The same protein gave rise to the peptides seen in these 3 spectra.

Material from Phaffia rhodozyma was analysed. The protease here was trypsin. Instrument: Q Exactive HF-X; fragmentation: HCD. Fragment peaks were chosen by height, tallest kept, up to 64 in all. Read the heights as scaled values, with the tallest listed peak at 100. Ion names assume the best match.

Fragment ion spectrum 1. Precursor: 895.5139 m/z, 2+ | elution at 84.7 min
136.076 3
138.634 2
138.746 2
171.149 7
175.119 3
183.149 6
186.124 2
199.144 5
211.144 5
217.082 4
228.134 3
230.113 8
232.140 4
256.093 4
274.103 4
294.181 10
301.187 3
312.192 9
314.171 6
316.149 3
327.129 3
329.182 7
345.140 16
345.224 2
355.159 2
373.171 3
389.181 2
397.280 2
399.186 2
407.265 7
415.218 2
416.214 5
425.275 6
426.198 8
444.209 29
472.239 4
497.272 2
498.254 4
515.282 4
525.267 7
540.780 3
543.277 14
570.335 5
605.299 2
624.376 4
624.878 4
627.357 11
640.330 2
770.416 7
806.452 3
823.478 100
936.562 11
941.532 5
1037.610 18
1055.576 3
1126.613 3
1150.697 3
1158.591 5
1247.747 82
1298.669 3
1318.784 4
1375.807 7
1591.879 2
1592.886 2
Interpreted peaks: a2 (171.149), y1 (175.119), PI-CO internal (183.149), b2 (199.144), PI internal (211.144), DT internal (217.082), TGA internal (230.113), y2 (232.140), DTG-H2O internal (256.093), DTG internal (274.103), PIT-H2O internal (294.181), PIT internal (312.192), b3 (314.171), VDT internal (316.149), DTGA internal (345.140), y3 (345.224), VDTG internal (373.171), b4 (415.218), PITI internal (425.275), b5 (472.239), a6 (515.282), b6-H2O (525.267), b6 (543.277), y6 (570.335), y13++ (624.376), y13++ M+1 (624.878), y7 (627.357), b7 (640.330), y9-NH3 (806.452), y9 (823.478), y10 (936.562), y11 (1037.610), y12 (1150.697), y13 (1247.747), y14 (1318.784), y15 (1375.807), y17 (1591.879), y17 M+1 (1592.886)
Interpretation: VVDTGAPITIPVGPGALGR (prob. 0.99)

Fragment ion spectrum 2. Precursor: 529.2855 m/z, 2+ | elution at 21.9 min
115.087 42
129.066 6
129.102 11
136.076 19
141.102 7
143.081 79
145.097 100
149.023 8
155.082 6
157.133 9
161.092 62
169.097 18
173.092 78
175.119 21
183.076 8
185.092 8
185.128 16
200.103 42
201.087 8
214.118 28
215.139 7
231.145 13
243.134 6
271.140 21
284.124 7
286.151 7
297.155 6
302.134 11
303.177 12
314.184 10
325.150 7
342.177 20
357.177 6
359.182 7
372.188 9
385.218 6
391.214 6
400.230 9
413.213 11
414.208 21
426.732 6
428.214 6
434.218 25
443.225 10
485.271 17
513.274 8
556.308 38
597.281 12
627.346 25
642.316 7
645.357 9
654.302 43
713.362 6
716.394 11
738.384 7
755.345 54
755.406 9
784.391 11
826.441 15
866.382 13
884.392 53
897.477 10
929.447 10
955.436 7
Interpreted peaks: a2 (115.087), b2 (143.081), y2 (161.092), b3 (214.118), AAQ internal (271.140), a4 (314.184), b4-NH3 (325.150), b4 (342.177), a5 (385.218), b5 (413.213), AK(gg)E internal (443.225), K(gg)EL internal (485.271), AQAK(gg) internal (513.274), AK(gg)EL internal (556.308), y5-H2O (627.346), y5 (645.357), y6 (716.394), b7 (784.391), y7-H2O (826.441), b8 (897.477)
Interpretation: AAAQAK(gg)ELAA (prob. 0.99)
Probably mixed in: TAETGYMQR/2 at m/z 528.74, with b2 (173.092), y1 (175.119), b3 (302.134), y2 (303.177), y3 (434.218), y4 (597.281), y5 (654.302), y6 (755.345), y7 (884.392), y8 (955.436)

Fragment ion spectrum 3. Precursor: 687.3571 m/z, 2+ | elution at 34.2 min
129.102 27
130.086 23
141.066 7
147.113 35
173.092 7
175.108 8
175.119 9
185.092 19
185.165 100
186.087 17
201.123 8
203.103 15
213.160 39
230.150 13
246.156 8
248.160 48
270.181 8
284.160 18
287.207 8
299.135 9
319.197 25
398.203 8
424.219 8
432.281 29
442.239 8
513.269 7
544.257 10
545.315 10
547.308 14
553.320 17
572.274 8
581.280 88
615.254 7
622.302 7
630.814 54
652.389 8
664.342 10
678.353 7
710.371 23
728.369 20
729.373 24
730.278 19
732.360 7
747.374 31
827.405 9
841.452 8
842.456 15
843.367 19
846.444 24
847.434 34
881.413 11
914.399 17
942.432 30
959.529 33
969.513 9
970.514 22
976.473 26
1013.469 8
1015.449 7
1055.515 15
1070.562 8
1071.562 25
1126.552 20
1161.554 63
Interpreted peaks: y1-H2O (129.102), y1-NH3 (130.086), y1 (147.113), AT internal (173.092), a2 (185.165), GQ internal (186.087), b2 (213.160), y2-H2O (230.150), y2 (248.160), b3 (270.181), y3 (319.197), y7++ (424.219), y4 (432.281), y9-NH3++ (544.257), y5 (547.308), y10-H2O++ (572.274), y10++ (581.280), y11-NH3++ (622.302), y11++ (630.814), b6 (664.342), p-H2O++ (678.353), y6 (710.371), b7 (827.405), y7 (847.434), b8 (942.432), y8 (976.473), b9 (1055.515), b10 (1126.552), y10 (1161.554)
Interpretation: IVGQEHYDIATK (prob. 0.99)

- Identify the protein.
  ATP synthase subunit beta (A0A0F7ST58).

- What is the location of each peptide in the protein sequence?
  VVDTGAPITIPVGPGALGR (136-154), IVGQEHYDIATK (422-433), AAAQAKELAA (530-539).

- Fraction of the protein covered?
  The peptides cover 41 of the 539 residues, i.e. 8%.